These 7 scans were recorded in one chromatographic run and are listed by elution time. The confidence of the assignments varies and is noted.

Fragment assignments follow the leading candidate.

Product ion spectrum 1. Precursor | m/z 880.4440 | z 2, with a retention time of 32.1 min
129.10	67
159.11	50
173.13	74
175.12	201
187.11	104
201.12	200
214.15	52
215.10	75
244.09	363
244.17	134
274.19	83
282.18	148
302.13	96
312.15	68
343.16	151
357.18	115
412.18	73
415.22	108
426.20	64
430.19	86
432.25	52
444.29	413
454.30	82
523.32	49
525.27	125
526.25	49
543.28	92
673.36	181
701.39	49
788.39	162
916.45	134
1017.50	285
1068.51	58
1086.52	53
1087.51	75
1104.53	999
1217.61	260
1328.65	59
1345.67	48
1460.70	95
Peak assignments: 159.11 = internal-SV-CO, 173.13 = a2, 175.12 = y1, 187.11 = internal-SV, 201.12 = b2, 215.10 = internal-VD, 244.09 = internal-DQ, 274.19 = y2, 282.18 = b3-H2O, 302.13 = internal-SVD, 343.16 = internal-VDQ, 357.18 = internal-DQI, 415.22 = b4, 430.19 = internal-SVDQ, 444.29 = y4, 525.27 = b5-H2O, 526.25 = b5-NH3, 543.28 = b5, 673.36 = y6, 788.39 = y7, 916.45 = y8, 1017.50 = y9, 1086.52 = y10-H2O, 1104.53 = y10, 1217.61 = y11, 1328.65 = y12-NH3, 1345.67 = y12, 1460.70 = y13
Matches:
  LSVDQISTQDNN(deam)GLVR - 98%
Elemental formula: C72H122N22O29 | Taxon: Aliivibrio salmonicida

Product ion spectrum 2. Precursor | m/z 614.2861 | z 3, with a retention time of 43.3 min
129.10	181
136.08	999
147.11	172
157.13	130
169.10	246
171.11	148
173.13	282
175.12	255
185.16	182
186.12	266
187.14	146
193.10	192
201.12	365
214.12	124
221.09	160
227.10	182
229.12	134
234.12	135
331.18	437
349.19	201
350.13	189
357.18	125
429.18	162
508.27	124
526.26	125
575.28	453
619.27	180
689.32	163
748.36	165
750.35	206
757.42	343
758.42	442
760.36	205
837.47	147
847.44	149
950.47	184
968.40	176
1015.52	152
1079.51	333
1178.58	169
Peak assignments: 129.10 = y1-H2O, 136.08 = immonium Y, 147.11 = y1, 171.11 = b2, 331.18 = y2-H2O, 349.19 = y2, 350.13 = internal-DYA, 357.18 = b4, 429.18 = internal-PEW(ox), 575.28 = y4, 619.27 = b6, 689.32 = y5, 760.36 = y6, 968.40 = b9
Matches:
  LGADFDYADLANPEW(ox)K - 75%

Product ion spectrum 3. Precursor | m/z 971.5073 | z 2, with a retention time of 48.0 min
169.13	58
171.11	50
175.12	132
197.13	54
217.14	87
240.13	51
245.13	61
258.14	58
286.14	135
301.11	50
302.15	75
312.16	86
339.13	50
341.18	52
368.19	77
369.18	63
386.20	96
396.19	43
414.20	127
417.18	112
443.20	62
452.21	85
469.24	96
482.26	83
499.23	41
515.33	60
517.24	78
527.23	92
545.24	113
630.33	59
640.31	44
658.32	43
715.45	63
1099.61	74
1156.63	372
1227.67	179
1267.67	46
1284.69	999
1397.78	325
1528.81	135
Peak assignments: 171.11 = internal-GL, 175.12 = y1, 217.14 = internal-LM-CO, 245.13 = internal-LM, 286.14 = internal-N(deam)GL, 301.11 = b4, 302.15 = internal-GLM, 386.20 = a5, 396.19 = b5-H2O, 414.20 = b5, 417.18 = internal-N(deam)GLM, 515.33 = y4, 517.24 = a6, 527.23 = b6-H2O, 545.24 = b6, 630.33 = a7, 640.31 = b7-H2O, 658.32 = b7, 715.45 = y6, 1099.61 = y10, 1156.63 = y11, 1227.67 = y12, 1267.67 = y13-NH3, 1284.69 = y13, 1397.78 = y14, 1528.81 = y15
Matches:
  GAN(deam)GLMIGAGEPSASINLIR - 95%
Elemental formula: C82H140N24O28S | Taxon: Aliivibrio salmonicida

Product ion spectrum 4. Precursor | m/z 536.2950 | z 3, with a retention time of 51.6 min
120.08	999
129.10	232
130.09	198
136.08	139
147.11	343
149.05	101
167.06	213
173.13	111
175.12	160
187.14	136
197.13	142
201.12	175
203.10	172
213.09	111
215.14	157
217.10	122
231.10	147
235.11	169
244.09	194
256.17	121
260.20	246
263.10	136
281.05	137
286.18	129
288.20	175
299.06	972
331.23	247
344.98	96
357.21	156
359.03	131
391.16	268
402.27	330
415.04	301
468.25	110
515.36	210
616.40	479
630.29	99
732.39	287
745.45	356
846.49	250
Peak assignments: 120.08 = immonium F, 129.10 = y1-H2O, 130.09 = y1-NH3, 147.11 = y1, 173.13 = internal-SL-CO, 187.14 = internal-LT-CO, 197.13 = internal-LT-H2O, 201.12 = internal-SL, 203.10 = internal-TE-CO, 213.09 = internal-TE-H2O, 215.14 = internal-LT, 231.10 = internal-TE, 235.11 = a2, 244.09 = internal-N(deam)Q, 256.17 = internal-LAA, 260.20 = y2, 263.10 = b2, 286.18 = internal-TLA, 331.23 = y3, 357.21 = internal-TLAA, 391.16 = b3, 402.27 = y4, 515.36 = y5, 616.40 = y6, 630.29 = b6-H2O, 745.45 = y7, 846.49 = y8
Matches:
  FN(deam)QIGSLTETLAAIK - 95%
Elemental formula: C72H119N17O24 | Taxon: Aliivibrio salmonicida

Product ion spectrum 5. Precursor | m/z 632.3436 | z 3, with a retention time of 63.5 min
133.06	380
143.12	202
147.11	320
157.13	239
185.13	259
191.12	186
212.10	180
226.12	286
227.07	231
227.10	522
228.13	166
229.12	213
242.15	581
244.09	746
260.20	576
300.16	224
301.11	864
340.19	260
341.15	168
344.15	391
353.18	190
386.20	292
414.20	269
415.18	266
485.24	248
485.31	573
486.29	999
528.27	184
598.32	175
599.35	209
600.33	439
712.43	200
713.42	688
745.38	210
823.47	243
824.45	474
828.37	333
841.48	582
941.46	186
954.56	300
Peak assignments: 147.11 = y1, 157.13 = internal-IA-CO, 185.13 = internal-IA, 226.12 = internal-PQ, 227.07 = b2-NH3, 229.12 = internal-LD, 242.15 = internal-LQ, 244.09 = b2, 260.20 = y2, 300.16 = internal-ALD, 301.11 = b3, 341.15 = internal-N(deam)PQ, 344.15 = internal-LDD, 386.20 = a4, 414.20 = b4, 415.18 = internal-ALDD, 485.24 = b5, 485.31 = y4, 598.32 = b6, 600.33 = y5, 713.42 = y6, 824.45 = y7-NH3, 828.37 = b8, 841.48 = y7, 941.46 = b9, 954.56 = y8
Matches:
  DQGIALDDLLQLN(deam)PQIK - 70%
  DQGIALDDLLQLNPQ(deam)IK - 30%
The peaks do not settle the modification site.
Taxon: Aliivibrio salmonicida

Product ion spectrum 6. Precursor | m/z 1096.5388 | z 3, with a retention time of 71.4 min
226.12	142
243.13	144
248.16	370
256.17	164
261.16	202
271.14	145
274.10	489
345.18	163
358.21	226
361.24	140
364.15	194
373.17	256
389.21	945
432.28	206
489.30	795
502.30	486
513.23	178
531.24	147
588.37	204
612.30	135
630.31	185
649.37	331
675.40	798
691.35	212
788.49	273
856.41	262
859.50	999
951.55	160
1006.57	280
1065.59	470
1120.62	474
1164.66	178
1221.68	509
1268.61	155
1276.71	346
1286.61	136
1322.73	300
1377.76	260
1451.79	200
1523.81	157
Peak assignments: 261.16 = y2, 271.14 = internal-GVN, 274.10 = b3, 345.18 = a4, 358.21 = internal-FPL, 373.17 = b4, 389.21 = y4, 502.30 = y5, 513.23 = b6-H2O, 531.24 = b6, 612.30 = b7-H2O, 630.31 = b7, 649.37 = y6, 859.50 = y8, 1006.57 = y9, 1120.62 = y10, 1276.71 = y12, 1377.76 = y13
Matches:
  TGDVTGVDFALGMSESDNLTGVNFPLFIGANK as its M+1 isotope - 85%
Elemental formula: C145H224N36O49S | Taxon: Aliivibrio salmonicida

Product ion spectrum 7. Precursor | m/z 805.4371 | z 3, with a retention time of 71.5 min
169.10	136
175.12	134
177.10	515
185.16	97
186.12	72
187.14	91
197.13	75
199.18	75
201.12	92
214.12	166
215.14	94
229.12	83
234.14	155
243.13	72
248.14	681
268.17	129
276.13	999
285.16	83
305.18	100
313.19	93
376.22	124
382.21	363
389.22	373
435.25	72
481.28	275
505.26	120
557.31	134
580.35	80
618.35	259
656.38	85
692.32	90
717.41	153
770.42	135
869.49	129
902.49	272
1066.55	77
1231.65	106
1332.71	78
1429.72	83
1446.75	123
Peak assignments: 169.10 = internal-PA, 177.10 = a1, 186.12 = internal-VN-CO, 187.14 = internal-TI-CO, 197.13 = internal-TI-H2O, 214.12 = internal-VN, 215.14 = internal-TI, 234.14 = y2, 243.13 = internal-LE, 248.14 = a2, 268.17 = internal-PAV, 276.13 = b2, 285.16 = internal-AVN, 305.18 = y3, 313.19 = internal-VNV, 376.22 = y4, 382.21 = internal-PAVN, 389.22 = b3, 481.28 = internal-PAVNV, 505.26 = y5, 557.31 = b5, 580.35 = internal-PAVNVV, 618.35 = y6, 656.38 = b6, 717.41 = y7, 770.42 = b7, 869.49 = b8, 902.49 = y9, 1231.65 = y12, 1332.71 = y13, 1429.72 = y14-NH3, 1446.75 = y14
Matches:
  (cam)-FALPAVNVVNTDTINAVLEAASK - 75%

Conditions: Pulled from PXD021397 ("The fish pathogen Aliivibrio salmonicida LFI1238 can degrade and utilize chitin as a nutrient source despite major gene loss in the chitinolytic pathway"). The analysed material came from Aliivibrio salmonicida LFI1238. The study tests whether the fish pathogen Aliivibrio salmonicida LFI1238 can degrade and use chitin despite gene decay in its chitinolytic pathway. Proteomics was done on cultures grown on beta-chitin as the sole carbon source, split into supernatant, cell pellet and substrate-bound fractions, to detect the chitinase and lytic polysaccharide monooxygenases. Sample conditions: strain: LFI1238; medium: minimal medium with 1% beta-chitin as sole carbon source; time: mid-exponential phase. Cleavage enzyme: trypsin. Acquisition: HCD on Q Exactive.